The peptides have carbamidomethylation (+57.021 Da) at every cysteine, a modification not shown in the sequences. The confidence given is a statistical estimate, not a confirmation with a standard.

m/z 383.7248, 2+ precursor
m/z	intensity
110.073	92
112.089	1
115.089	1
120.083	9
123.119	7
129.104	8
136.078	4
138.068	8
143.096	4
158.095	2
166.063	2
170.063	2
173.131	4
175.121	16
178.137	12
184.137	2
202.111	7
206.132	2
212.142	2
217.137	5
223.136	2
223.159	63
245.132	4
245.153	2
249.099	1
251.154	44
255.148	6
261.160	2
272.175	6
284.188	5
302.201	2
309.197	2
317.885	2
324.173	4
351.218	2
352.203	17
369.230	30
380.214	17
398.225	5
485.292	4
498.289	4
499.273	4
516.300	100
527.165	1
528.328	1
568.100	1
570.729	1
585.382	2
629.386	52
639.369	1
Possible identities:
#1 HLFPPR (prob. 0.99)
Error: +8.4 ppm; Bonds covered: 5 of 5; Protein: m7GpppX diphosphatase (DCPS, Q96C86)
Annotated peaks:
175.121: y(1)
272.175: y(2)
369.230: y(3)
516.300: y(4)
629.386: y(5)
251.154: b(2)
398.225: b(3)
158.095: y(1)-17
255.148: y(2)-17
351.218: y(3)-18
352.203: y(3)-17
498.289: y(4)-18
499.273: y(4)-17
380.214: b(3)-18
223.159: a(2)
217.137: int(FP-28)
245.132: int(FP)
110.073: imm H
112.089: imm R-17
120.083: imm F

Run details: Biological source: Homo sapiens. Precursors were fragmented using HCD.